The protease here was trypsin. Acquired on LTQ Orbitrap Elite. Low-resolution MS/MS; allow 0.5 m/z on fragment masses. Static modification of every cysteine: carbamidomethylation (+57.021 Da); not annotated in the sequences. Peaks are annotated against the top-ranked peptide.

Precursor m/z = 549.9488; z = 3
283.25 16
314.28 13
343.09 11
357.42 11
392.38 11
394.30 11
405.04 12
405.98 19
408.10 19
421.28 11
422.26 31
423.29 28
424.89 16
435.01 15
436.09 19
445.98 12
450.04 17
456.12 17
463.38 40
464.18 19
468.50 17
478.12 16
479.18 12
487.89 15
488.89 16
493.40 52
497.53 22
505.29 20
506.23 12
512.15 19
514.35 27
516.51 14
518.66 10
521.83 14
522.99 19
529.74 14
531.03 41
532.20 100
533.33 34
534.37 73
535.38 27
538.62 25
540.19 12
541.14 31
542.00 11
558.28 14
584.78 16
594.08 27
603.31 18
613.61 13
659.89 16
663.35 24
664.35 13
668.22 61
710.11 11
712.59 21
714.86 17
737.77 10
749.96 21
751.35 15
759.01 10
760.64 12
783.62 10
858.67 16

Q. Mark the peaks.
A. y3 (463.38), y4 (534.37), y5 (663.35), b4 (516.51), b6 (712.59), b7 (783.62), b7++ (392.38), b8++ (450.04), b9++ (493.40), y4 iso1 (535.38), y5 iso1 (664.35)

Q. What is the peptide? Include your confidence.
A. FVRLPVADSEACQR - 0.99

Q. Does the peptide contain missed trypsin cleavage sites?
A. Missed sites: 1, after R3.

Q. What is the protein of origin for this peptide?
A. Complement C1r-A subcomponent (C1ra, Q8CG16), residues 611 to 624.